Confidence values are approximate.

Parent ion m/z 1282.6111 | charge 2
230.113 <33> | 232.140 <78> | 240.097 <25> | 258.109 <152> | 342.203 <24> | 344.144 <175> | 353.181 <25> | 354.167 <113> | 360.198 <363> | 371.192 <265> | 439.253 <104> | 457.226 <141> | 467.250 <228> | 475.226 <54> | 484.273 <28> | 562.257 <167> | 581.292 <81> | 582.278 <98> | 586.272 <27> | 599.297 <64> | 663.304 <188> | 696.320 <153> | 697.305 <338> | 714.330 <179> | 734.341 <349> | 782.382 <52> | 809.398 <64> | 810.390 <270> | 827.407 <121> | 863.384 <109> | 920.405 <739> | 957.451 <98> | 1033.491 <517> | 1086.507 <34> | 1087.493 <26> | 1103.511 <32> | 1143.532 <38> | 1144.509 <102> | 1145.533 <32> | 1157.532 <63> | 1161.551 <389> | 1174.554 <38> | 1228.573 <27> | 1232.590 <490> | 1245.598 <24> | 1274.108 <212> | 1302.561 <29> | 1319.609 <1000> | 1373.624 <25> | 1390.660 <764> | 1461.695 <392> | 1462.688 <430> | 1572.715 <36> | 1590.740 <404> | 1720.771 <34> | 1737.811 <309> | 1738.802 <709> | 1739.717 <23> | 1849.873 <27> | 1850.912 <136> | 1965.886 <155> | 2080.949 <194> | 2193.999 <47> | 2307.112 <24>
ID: QELLDDIFEAASAQLGEATSDQGR
Probability: 0.99
PTMs: none
Calculated mass: 2563.2038 Da
Mass error: +1.5 ppm
Explained intensity: 91%
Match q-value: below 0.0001
Protein: Vacuolar ATP synthase subunit E (SMACR_05215, A0A8S8ZQT9)
Position in protein: 92-115
Observed mass: 2563.208 Da
Residues whose order the peaks leave open: Q1-E2, G23-R24
Peak assignments: 230.11 is a2; 232.14 is y2; 240.10 is b2-H2O; 258.11 is b2; 342.20 is internal LLD; 344.14 is internal LDD; 353.18 is b3-H2O; 354.17 is b3-NH3; 360.20 is y3; 371.19 is b3; 457.23 is internal LLDD; 467.25 is b4-NH3; 475.23 is y4; 484.27 is b4; 562.26 is y5; 581.29 is b5-H2O; 582.28 is b5-NH3; 599.30 is b5; 663.30 is y6; 696.32 is b6-H2O; 697.31 is b6-NH3; 714.33 is b6; 734.34 is y7; 809.40 is b7-H2O; 810.39 is b7-NH3; 827.41 is b7; 863.38 is y8; 920.41 is y9; 957.45 is b8-NH3; 1033.49 is y10; 1086.51 is b9-NH3; 1103.51 is b9; 1143.53 is y11-H2O; 1144.51 is y11-NH3; 1145.53 is y22-NH3++; 1157.53 is b10-NH3; 1161.55 is y11; 1174.55 is b10; 1228.57 is b11-NH3; 1232.59 is y12; 1245.60 is b11; 1274.11 is precursor-NH3++; 1319.61 is y13; 1373.62 is y14-NH3; 1390.66 is y14; 1461.70 is y15; 1462.69 is y15 isotope; 1572.72 is y16-H2O; 1590.74 is y16; 1720.77 is y17-NH3; 1737.81 is y17; 1850.91 is y18; 1965.89 is y19; 2080.95 is y20; 2194.00 is y21; 2307.11 is y22

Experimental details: Sample source (organism): Sordaria macrospora. Conditions of this sample: strain: R19027 (wild type); genotype: wild type; genome: PRJNA391581; material: mycelium; time: 7 days; medium: BMM liquid medium; method: trypsin digestion, pH 8. Digestion of the proteins employed trypsin.